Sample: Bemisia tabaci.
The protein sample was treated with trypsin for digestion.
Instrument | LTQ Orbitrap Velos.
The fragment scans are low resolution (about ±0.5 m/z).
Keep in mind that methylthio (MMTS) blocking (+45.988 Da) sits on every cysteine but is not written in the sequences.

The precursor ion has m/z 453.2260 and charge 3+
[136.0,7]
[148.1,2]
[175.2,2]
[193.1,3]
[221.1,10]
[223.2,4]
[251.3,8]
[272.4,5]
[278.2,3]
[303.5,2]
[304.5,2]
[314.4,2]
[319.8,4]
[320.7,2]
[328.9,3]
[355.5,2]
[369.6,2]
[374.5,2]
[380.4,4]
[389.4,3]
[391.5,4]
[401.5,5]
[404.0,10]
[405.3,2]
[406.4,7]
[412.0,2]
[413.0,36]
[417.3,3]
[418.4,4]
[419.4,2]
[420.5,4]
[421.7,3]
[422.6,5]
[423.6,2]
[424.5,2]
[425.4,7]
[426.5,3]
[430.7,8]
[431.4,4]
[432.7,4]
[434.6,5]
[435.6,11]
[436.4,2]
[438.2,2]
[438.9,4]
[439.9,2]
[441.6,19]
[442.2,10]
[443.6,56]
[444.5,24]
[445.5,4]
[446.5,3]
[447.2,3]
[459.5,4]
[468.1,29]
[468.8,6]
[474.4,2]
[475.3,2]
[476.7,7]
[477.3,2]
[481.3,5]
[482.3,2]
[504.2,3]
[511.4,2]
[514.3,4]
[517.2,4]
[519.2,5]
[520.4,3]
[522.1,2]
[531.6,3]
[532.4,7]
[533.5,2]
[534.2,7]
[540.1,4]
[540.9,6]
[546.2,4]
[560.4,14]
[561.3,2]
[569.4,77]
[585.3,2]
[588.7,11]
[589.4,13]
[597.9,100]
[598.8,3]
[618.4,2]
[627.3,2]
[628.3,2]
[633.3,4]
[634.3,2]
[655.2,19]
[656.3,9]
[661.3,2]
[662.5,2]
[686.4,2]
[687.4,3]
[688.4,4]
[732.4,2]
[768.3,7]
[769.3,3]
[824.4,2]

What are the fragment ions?
mz,ion
175.2,y1 +R
519.2,y5
824.4,y8 +PAH
413.0,y8++
569.4,y11++ +GQQ
597.9,y12++ +G
221.1,b2 +YG
278.2,b3 +G
534.2,b5 +QQ
404.0,y8-H2O++
560.4,y11-H2O++
468.1,y9-H2O++ or y9-NH3++

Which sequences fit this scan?
YGGQQPAHTVSGR - 99%